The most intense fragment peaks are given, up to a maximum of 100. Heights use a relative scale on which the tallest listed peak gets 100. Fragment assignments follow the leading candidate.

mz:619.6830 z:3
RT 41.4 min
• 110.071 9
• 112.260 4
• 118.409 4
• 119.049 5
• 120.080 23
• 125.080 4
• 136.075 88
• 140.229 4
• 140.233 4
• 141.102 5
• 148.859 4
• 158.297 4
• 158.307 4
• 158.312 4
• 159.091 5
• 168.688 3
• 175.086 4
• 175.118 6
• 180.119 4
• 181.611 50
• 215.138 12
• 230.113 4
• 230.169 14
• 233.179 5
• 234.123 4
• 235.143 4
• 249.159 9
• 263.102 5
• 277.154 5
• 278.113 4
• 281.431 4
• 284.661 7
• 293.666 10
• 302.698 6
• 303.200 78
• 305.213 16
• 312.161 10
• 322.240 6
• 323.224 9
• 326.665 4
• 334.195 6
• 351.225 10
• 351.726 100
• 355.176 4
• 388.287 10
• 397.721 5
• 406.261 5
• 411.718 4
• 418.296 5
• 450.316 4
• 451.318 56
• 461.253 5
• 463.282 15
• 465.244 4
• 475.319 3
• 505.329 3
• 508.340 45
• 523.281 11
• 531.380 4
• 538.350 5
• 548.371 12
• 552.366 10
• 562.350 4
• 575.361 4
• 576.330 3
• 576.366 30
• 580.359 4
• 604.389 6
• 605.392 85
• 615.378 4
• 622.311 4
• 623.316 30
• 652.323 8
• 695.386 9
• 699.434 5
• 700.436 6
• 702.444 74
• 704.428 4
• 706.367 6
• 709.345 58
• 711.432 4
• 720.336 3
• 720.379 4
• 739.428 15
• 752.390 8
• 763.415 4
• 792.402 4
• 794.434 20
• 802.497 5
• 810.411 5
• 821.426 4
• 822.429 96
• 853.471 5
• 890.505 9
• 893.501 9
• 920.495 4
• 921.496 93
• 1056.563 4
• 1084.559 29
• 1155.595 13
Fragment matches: y1 (451.318); y2 (508.340); y3 (605.392); y3++ (303.200); y4 (702.444); y4++ (351.726); b1 (523.281); b2 (652.323); b3 (709.345); b4 (822.429); b5 (921.496); b6 (1084.559); b7 (1155.595); a4 (794.434); a5 (893.501); a6 (1056.563); Y immonium (136.075); W immonium (159.091); tag ion (305.213)
Proposed peptide: [TMTpro]-W[Dioxidation]EGLVYAPPGK[TMTpro] 90%
Backbone bonds with an ion: 10 of 10 | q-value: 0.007 | Protein match: Thyroid hormone receptor-associated protein 3 (THRAP3, Q9Y2W1) | Protein's organism: Homo sapiens | Neutral mass: 1856.027 Da

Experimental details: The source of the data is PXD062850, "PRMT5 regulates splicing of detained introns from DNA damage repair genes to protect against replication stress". Sample from Homo sapiens. Recorded for this sample: material: Merkel cell carcinoma cells. Digestion: trypsin. Instrument: Orbitrap Eclipse; fragmentation: HCD.